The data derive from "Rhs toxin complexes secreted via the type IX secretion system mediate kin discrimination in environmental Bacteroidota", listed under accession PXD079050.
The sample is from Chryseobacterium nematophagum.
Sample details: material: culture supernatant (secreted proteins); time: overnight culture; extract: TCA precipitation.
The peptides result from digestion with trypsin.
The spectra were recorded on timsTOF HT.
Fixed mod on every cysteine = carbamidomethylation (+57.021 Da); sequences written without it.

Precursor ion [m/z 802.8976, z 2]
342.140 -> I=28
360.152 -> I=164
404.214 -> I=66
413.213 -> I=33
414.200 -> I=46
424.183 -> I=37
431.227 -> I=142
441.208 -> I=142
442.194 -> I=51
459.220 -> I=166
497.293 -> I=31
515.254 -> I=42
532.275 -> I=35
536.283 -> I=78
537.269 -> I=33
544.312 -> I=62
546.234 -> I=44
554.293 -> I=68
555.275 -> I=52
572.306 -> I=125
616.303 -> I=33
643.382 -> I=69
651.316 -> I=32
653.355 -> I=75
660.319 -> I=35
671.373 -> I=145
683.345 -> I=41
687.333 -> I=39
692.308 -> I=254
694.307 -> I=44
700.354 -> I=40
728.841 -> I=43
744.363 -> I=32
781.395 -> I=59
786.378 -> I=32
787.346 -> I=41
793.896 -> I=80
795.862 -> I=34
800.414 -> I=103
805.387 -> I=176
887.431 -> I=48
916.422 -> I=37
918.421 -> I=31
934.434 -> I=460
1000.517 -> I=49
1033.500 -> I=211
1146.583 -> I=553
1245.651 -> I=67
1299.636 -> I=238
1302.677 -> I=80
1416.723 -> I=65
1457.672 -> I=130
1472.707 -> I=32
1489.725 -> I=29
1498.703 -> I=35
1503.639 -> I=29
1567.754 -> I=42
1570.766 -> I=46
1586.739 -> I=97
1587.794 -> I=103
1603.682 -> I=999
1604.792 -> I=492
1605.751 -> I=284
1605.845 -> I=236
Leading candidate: STNGVLVELCQEKQ
Est. probability: 0.99
PTMs: only the fixed ones
Backbone bonds with an ion: 10 of 13
Taxon: Chryseobacterium nematophagum
Explained peaks: 1146.583 -> y9, 1604.792 -> parent, 934.434 -> y7, 692.308 -> y5, 1033.500 -> y8, 805.387 -> y6, 459.220 -> b5, 360.152 -> b4, 671.373 -> b7, 441.208 -> b5-18, 431.227 -> a5, 572.306 -> b6, 800.414 -> b8, 793.896 -> parent-18(2+), 1302.677 -> y11, 643.382 -> a7, 554.293 -> b6-18, 1245.651 -> y10, 404.214 -> y3, 1416.723 -> y12, 544.312 -> a6, 555.275 -> b6-17, 442.194 -> b5-17, 546.234 -> int(CQEK), 700.354 -> y12-17(2+), 916.422 -> y7-18, 532.275 -> y4, 342.140 -> b4-18